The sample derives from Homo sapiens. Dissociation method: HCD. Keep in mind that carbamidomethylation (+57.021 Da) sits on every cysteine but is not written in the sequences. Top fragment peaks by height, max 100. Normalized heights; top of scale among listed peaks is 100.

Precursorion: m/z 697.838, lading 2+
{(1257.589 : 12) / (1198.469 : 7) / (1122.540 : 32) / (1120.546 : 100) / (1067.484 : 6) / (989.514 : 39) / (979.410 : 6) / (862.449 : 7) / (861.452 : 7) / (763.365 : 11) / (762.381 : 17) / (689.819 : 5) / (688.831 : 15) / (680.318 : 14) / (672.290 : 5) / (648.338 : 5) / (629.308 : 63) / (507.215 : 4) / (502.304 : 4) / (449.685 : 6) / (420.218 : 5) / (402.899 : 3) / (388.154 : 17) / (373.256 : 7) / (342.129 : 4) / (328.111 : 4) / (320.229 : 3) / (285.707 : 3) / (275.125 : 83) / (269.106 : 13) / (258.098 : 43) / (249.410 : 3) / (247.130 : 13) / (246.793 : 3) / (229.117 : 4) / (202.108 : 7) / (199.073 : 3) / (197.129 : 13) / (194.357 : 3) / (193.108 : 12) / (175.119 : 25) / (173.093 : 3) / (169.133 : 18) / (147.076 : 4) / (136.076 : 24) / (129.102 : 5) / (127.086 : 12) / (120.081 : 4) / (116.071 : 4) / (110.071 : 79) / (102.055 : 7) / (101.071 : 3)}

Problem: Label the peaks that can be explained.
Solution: 175.119 y1; 373.256 y3; 502.304 y4; 762.381 y6; 861.452 y7; 989.514 y8; 1120.546 y9; 629.308 y10^2; 275.125 b2; 388.154 b3-H2O; 247.130 a2; 688.831 prec-H2O^2; 229.117 int EV; 269.106 int HM; 101.071 immonium Q; 102.055 immonium E; 110.071 immonium H; 862.449 y7 13C

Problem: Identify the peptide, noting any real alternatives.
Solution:
- HHMQVMEEVVR [0.99]

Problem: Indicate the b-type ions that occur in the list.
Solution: b2.

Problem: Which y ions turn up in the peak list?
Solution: y1, y3, y4, y6, y7, y8, y9 and y10.